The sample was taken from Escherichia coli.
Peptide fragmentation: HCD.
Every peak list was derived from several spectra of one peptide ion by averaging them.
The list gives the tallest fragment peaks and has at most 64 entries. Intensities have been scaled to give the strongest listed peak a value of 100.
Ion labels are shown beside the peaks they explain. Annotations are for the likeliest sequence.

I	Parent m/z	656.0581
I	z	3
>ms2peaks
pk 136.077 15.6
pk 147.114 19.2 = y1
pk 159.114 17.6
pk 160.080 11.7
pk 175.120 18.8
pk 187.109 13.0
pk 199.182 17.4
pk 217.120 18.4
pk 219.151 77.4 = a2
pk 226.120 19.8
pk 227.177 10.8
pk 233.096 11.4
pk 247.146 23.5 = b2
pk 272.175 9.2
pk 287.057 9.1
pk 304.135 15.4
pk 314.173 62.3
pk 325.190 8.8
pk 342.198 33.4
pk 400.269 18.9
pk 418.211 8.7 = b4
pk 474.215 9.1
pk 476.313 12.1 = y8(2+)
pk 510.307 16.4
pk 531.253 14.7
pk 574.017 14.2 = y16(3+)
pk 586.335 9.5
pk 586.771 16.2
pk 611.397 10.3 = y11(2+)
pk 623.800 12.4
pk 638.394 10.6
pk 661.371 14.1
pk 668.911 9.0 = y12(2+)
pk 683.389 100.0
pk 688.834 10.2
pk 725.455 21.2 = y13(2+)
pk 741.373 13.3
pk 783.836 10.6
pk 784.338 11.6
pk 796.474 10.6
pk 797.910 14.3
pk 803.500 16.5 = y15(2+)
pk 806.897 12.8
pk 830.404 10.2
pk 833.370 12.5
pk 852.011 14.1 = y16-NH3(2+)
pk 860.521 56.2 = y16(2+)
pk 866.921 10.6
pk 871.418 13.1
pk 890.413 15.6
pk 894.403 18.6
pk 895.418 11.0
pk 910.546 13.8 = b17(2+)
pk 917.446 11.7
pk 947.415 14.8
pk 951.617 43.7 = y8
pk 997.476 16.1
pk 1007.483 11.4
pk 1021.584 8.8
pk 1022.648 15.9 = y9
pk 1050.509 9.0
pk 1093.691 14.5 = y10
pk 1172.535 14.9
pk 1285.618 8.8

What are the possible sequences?
  FVNGVLDKAAPVIRPNKK, 0.99